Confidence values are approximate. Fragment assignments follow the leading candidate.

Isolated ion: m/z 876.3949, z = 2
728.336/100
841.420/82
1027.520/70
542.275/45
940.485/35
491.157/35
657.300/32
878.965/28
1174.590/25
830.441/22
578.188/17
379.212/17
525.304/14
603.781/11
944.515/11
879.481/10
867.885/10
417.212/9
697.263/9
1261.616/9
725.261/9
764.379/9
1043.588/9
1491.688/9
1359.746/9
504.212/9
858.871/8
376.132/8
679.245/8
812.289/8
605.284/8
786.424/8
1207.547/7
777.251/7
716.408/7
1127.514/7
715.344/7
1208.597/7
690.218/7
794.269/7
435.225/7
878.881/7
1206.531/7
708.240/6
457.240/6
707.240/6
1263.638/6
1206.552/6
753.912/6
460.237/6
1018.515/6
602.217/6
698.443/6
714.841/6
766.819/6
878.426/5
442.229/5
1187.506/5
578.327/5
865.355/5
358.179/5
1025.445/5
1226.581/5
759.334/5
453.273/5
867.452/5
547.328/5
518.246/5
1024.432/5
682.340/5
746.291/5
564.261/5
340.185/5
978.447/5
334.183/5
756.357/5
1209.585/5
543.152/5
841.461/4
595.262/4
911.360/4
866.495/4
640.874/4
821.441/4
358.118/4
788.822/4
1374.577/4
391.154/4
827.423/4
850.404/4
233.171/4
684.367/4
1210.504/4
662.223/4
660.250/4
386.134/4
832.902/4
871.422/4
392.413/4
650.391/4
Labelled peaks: b3-18 358.12 | b3 376.13 | y3 379.21 | b4 491.16 | y4 542.28 | b5 578.19 | y5 657.30 | a6 697.26 | b6-18 707.24 | b6-17 708.24 | b6 725.26 | y6 728.34 | b7-18 794.27 | b7 812.29 | y7 841.42 | parent-17^2 867.89 | b8 911.36 | y8 940.49 | b9 1024.43 | b9 isotope 1025.45 | y9 1027.52 | y10 1174.59 | b11 1210.50 | y11 1261.62
Likeliest peptide: C(+71.04)SNDSFSVIADYFGR (prob. 0.99)
Elemental formula: C76H110N20O26S
Calculated monoisotopic mass: 1750.7621 Da
Explained intensity: 53%
Cleavages seen: 10 of 14
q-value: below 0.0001
Source protein: Vacuolar protein sorting-associated protein 11 homolog (VPS11, Q9H270)
Taxon: Homo sapiens
Neutral mass: 1750.775 Da
Order not fixed by the main ion series: C1-N3, F13-R15

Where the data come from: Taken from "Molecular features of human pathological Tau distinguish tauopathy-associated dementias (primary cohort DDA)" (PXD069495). The sample is from Homo sapiens. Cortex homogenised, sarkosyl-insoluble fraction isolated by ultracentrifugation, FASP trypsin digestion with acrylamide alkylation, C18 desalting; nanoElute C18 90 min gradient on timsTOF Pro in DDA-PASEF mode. Sample details: material: cerebral cortex; clinical group: chronic traumatic encephalopathy; extract: sarkosyl-insoluble fraction. The protease used was trypsin. MS/MS acquired on timsTOF Pro.